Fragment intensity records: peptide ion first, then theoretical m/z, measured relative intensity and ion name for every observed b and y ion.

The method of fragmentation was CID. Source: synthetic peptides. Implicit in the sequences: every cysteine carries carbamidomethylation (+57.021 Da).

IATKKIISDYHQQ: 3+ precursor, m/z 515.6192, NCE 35
147.076 5 y1
185.128 11 b2
275.135 7 y2
286.176 2 b3
288.132 1 y4^2+
328.229 4 b6^2+
345.646 1 y5^2+
384.771 6 b7^2+
389.162 2 y6^2+
412.194 3 y3
414.271 3 b4
428.287 5 b8^2+
445.704 8 y7^2+
485.800 39 b9^2+
502.246 12 y8^2+
542.366 7 b5
566.293 12 y9^2+
567.332 5 b10^2+
575.257 22 y4
630.341 8 y10^2+
635.861 93 b11^2+
655.450 17 b6
680.865 94 y11^2+
690.284 35 y5
699.891 100 b12^2+
716.383 37 y12^2+
768.534 3 b7
777.316 33 y6
890.400 5 y7
970.593 1 b9
1003.484 2 y8
1131.579 1 y9
1133.656 1 b10

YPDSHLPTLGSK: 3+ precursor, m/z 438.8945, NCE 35
147.113 3 y1
202.629 1 y4^2+
234.145 1 y2
253.153 1 y5^2+
261.123 2 b2
291.166 2 y3
300.624 6 b5^2+
301.679 28 y6^2+
357.166 24 b6^2+
358.221 8 y7^2+
376.150 3 b3
404.250 2 y4
456.217 1 b8^2+
463.182 1 b4
470.267 11 y9^2+
505.298 2 y5
512.759 1 b9^2+
527.780 26 y10^2+
541.269 1 b10^2+
576.306 100 y11^2+
600.241 24 b5
602.351 42 y6
713.325 9 b6
715.435 3 y7
852.494 1 y8
911.426 1 b8
939.526 1 y9
1024.510 1 b9
1081.531 1 b10

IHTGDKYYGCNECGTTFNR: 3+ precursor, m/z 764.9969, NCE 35
251.150 12 b2
269.143 1 y4^2+
289.162 2 y2
348.177 1 y6^2+
352.198 2 b3
408.206 1 b7^2+
409.219 1 b4
428.193 2 y7^2+
436.230 3 y3
489.738 1 b8^2+
492.714 1 y8^2+
524.246 2 b5
537.278 8 y4
549.735 1 y9^2+
598.264 2 b10^2+
629.751 2 y10^2+
638.326 4 y5
652.341 1 b6
655.285 3 b11^2+
658.261 3 y11^2+
695.347 15 y6
719.806 12 b12^2+
739.793 4 y12^2+
799.822 8 b13^2+
815.405 1 b7
821.325 1 y13^2+
828.333 3 b14^2+
855.378 18 y7
878.856 4 b15^2+
885.372 7 y14^2+
929.380 2 b16^2+
971.396 36 y16^2+
978.468 2 b8
984.420 7 y8
1002.914 1 b17^2+
1021.920 100 y17^2+
1035.489 1 b9
1059.936 2 b18^2+
1090.450 1 y18^2+
1098.463 4 y9
1195.520 1 b10
1258.494 1 y10
1309.563 1 b11
1315.515 3 y11
1438.606 1 b12
1478.579 1 y12
1641.642 1 y13

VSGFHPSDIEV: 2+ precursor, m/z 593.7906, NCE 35
187.108 3 b2
244.129 1 b3
247.129 4 y2
313.158 1 b6^2+
360.213 2 y3
391.198 4 b4
414.188 1 b8^2+
470.730 5 b9^2+
472.230 2 y8^2+
475.240 3 y4
528.257 12 b5
535.251 100 b10^2+
544.256 17 y10^2+
562.272 25 y5
625.309 1 b6
659.325 8 y6
712.341 1 b7
796.384 3 y7
827.368 6 b8
940.452 26 b9
943.452 1 y8
1000.473 4 y9
1069.495 23 b10
1087.505 1 y10